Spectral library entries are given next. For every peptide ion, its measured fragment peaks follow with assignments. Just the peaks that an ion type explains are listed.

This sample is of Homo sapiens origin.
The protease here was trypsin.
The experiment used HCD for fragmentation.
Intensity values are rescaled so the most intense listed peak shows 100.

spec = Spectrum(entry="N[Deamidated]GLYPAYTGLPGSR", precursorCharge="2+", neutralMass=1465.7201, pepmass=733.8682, masses=[136.0759, 141.1019, 169.0969, 175.1188, 258.1450, 286.1401, 332.1602, 399.1966, 416.2266, 421.2099, 449.2025, 509.7701, 529.3094, 586.3317, 591.3024, 603.3136, 687.3788, 850.4407, 921.4788, 1018.5327, 1181.5873], heights=[9, 1, 4, 1, 16, 23, 3, 2, 13, 12, 5, 12, 2, 8, 7, 1, 13, 13, 9, 100, 4], assignment=["immonium Y", "internal PA-CO", "internal PA", "y1", "a3", "b3", "internal YPA", "y4-NH3", "y4", "a4", "b4", "y10++", "y5", "y6", "y11++", "internal PAYTGL", "y7", "y8", "y9", "y10", "y11"])
Reliability: 0.99

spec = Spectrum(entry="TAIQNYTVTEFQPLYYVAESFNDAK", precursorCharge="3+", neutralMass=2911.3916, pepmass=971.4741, masses=[101.0712, 102.0549, 120.0807, 130.0860, 136.0755, 147.1123, 173.0914, 218.1490, 374.2068, 447.2204, 506.2237, 537.2689, 594.2874, 636.3335, 674.3165, 681.3174, 691.3344, 758.8627, 774.3755, 810.3583, 873.4365, 881.3981, 891.4457, 980.4636, 1121.5323, 1143.5297, 1306.5941, 1516.7177], heights=[21, 13, 100, 12, 48, 15, 19, 18, 43, 19, 14, 13, 21, 11, 13, 49, 18, 13, 12, 39, 21, 78, 18, 43, 15, 52, 37, 40], assignment=["immonium Q", "immonium E", "immonium F", "y1-NH3", "immonium Y", "y1", "b2", "y2", "internal PLY", "y4", "internal TEFQ", "internal PLYY", "y5", "internal PLYYV", "b6-NH3", "y6", "b6", "y13++", "b7-H2O", "y7", "b8-H2O", "y8", "b8", "y9", "b10", "y10", "y11", "y13"])
Reliability: 0.99

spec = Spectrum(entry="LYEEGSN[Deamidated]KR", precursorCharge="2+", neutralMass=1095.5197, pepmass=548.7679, masses=[102.0554, 136.0757, 175.1191, 241.0811, 249.1598, 259.0929, 265.1179, 277.1548, 281.6506, 293.1130, 303.2140, 337.1651, 346.1714, 401.6872, 406.1991, 410.6931, 422.1543, 483.2198, 492.2263, 505.2717, 562.2952, 673.3222, 691.3360, 802.3710, 820.3788, 983.4398], heights=[7, 82, 26, 4, 100, 6, 7, 31, 3, 14, 72, 5, 5, 17, 6, 9, 4, 3, 27, 3, 33, 5, 33, 10, 71, 15], assignment=["immonium E", "immonium Y", "y1", "internal EE-H2O", "a2", "internal EE", "internal YE-CO", "b2", "y5++", "internal YE", "y2", "y6-H2O++", "y6++", "y7-H2O++", "b3", "y7++", "internal YEE", "y8-H2O++", "y8++", "y4", "y5", "y6-H2O", "y6", "y7-H2O", "y7", "y8"])
Reliability: 0.99